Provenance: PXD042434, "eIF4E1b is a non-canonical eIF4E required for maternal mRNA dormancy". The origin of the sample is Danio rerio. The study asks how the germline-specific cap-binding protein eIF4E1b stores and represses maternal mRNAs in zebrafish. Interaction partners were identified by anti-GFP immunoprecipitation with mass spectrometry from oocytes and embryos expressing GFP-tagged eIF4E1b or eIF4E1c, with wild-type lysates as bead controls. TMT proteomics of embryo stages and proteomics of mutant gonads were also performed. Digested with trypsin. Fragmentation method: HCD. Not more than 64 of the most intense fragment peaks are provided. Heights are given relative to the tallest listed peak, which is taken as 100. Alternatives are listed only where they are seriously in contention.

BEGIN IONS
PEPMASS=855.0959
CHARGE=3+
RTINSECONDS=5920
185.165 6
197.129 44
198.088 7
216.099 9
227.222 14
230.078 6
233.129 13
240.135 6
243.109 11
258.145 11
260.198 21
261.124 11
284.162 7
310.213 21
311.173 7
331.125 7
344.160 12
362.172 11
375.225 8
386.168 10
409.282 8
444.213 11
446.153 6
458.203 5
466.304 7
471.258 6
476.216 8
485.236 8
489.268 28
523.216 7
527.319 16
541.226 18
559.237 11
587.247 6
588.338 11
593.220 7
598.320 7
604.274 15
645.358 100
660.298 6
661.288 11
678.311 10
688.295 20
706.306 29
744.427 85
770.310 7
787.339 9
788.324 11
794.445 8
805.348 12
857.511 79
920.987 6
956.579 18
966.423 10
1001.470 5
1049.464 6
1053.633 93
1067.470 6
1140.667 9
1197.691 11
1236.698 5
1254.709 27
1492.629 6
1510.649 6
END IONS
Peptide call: LGSADDFPYTNQGGSPVIVGVNDLK, secure
PTMs: none
Molecular formula: C113H175N29O39
Theoretical neutral mass: 2562.2602 Da
Share of listed intensity explained: 87%
Protein match: Unconventional myosin-Va isoform X2 (myo5ab, A0A8M3API9)
Protein positions: 279-303
Protein's organism: Danio rerio
Measured neutral mass: 2562.266 Da
Residues whose order the peaks leave open: L1-S3, A4-D5, P8-Y9, N11-Q12, L24-K25
Fragment matches: 260.198 y2, 375.225 y3, 489.268 y4, 588.338 y5, 645.358 y6, 744.427 y7, 857.511 y8, 956.579 y9, 1053.633 y10, 527.319 y10^2, 1140.667 y11, 1197.691 y12, 1254.709 y13, 258.145 b3, 444.213 b5, 559.237 b6, 706.306 b7, 966.423 b9, 1067.470 b10, 1510.649 b15, 471.258 y4-18, 1236.698 y13-18, 240.135 b3-18, 311.173 b4-18, 541.226 b6-18, 688.295 b7-18, 1049.464 b10-18, 1492.629 b15-18, 678.311 a7, 197.129 int. PV, 198.088 int. TN-18, 216.099 int. TN, 230.078 int. ND, 233.129 int. PY-28, 243.109 int. NQ, 261.124 int. PY, 284.162 int. SPV, 310.213 int. PVI, 331.125 int. GSAD, 344.160 int. PYT-18, 362.172 int. PYT, 386.168 int. GVND, 409.282 int. PVIV, 466.304 int. PVIVG, 476.216 int. PYTN, 523.216 int. DFPY, 604.274 int. PYTNQ